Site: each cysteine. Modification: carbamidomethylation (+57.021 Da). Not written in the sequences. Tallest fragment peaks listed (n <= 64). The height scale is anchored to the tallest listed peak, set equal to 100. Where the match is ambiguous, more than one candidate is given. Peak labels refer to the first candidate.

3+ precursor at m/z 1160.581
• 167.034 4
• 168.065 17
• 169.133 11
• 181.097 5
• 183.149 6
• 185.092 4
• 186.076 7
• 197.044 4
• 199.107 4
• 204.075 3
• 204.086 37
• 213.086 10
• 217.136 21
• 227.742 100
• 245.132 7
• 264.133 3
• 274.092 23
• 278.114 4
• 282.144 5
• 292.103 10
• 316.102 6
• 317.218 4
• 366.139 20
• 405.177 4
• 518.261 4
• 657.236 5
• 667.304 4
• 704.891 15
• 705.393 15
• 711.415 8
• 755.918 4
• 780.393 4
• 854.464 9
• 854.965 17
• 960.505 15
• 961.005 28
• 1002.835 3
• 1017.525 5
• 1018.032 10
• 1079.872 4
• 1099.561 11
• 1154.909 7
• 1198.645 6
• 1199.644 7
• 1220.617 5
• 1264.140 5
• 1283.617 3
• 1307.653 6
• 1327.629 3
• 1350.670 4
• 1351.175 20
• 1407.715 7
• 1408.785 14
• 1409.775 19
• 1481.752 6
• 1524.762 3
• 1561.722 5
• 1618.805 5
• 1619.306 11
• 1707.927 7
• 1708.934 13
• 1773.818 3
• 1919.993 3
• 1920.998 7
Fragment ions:
317.218	y3 +VAK
711.415	y7
1198.645	y12
1408.785	y14 +PL
704.891	y14^2
1707.927	y17 +PTT
854.464	y17^2
1919.993	y19 +PD
960.505	y19^2
1017.525	y20^2 +N
1350.670	y26^2
245.132	b2 +IM
667.304	b6
780.393	b7 +L
1283.617	b12
217.136	a2
1154.909	prec-17^3
705.393	y14^2 iso1
854.965	y17^2 iso1
961.005	y19^2 iso1
1018.032	y20^2 iso1
1199.644	y12 iso1
1708.934	y17 iso1
1920.998	y19 iso1
Interpretation: IMTSSFLSSSEIYNPDPTTPLGSETLGSHLVAK
Posterior probability: 90%
Alternatives: -
Molecular formula: C153H243N37O53S; Monoisotopic mass: 3478.7178 Da; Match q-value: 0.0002; Stretches of unproven order: I1-M2, T3-F6, S8-I12, P15-D16, P17-T19, P20-L21, G22-L26, G27-L30, V31-K33

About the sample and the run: Protease used: trypsin. Fragment ions were generated by HCD.